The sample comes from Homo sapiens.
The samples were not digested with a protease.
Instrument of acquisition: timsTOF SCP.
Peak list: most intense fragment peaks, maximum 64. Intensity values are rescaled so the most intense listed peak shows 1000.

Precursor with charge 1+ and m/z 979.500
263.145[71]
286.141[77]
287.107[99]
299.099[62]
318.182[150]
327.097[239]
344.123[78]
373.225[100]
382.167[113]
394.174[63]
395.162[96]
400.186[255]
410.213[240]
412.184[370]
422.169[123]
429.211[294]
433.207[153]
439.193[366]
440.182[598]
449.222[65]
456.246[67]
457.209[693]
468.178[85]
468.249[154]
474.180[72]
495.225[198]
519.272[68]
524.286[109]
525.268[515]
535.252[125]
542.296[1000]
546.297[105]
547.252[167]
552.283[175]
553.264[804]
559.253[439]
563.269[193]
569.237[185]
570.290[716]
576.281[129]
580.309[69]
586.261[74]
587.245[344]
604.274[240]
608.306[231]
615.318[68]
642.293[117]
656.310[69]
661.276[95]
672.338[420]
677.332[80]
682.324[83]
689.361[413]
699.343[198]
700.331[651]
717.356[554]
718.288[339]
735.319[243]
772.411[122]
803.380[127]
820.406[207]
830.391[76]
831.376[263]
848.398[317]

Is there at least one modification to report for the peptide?
None.

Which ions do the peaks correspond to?
263.145: y2
410.213: y3
580.309: y5
400.186: b4
457.209: b5
570.290: b6
717.356: b7
848.398: b8
677.332: y6-H2O
382.167: b4-H2O
439.193: b5-H2O
440.182: b5-NH3
552.283: b6-H2O
553.264: b6-NH3
699.343: b7-H2O
700.331: b7-NH3
830.391: b8-H2O
831.376: b8-NH3
429.211: a5
542.296: a6
689.361: a7
820.406: a8
286.141: internal DGI
318.182: internal GIF
344.123: internal GNDG
433.207: internal DGIF
449.222: internal GIFM

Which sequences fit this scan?
IGNDGIFML [secure]

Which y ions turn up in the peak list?
y2, y3 and y5.